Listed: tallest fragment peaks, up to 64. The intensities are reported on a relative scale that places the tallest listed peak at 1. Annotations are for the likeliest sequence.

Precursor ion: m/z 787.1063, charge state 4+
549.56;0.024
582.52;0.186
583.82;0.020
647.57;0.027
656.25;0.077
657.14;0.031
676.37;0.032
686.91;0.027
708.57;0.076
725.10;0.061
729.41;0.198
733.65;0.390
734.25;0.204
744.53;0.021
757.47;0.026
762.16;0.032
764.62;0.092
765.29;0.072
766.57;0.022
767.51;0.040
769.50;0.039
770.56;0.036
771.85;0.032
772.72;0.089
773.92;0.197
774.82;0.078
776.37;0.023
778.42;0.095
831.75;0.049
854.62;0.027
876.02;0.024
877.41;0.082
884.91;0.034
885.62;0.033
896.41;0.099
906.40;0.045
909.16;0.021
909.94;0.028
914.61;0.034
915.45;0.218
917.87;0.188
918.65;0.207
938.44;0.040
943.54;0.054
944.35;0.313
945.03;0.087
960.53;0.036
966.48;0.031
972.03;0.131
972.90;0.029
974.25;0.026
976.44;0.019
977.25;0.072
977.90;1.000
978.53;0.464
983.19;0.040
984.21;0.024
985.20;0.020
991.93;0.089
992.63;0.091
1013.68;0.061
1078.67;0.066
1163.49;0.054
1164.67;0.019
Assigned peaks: y10^2 at 582.52, y22^3 at 877.41, y23^3 at 896.41, y8 at 906.40, y15^2 at 917.87, y25^3 at 944.35, y26^3 at 977.90, b18^2 at 991.93, y10 at 1163.49, y10 M+1 at 1164.67
Hits:
1. TLTSGGHAEHEGK(+6)PYC(cam)NHPC(cam)YSAMFGPK(+6) (prob. 98%)
PTMs: a heavy SILAC label on K13, carbamidomethylation on C16, carbamidomethylation on C20 and a heavy SILAC label on K28
Formula: C123[13C]12H197N39O42S3
Error: -2.6 ppm
Share of listed intensity explained: 34%
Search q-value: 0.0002
From protein: Cysteine-rich protein 1 (Crip1, P63254)
Protein positions: 37-64
Taxon: Mus musculus
Neutral mass: 3144.396 Da

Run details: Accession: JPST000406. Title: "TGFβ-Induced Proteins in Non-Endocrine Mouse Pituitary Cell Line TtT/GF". The sample originates from Mus musculus. The sample: strain: TtT/GF; material: cultured cells; silac mix: vehicle (light) and TGFβ (heavy); fraction: fraction 15. Protein digestion was performed with trypsin. Spectra from LTQ Orbitrap. Fragments were measured at unit resolution, so match them within 0.5 m/z.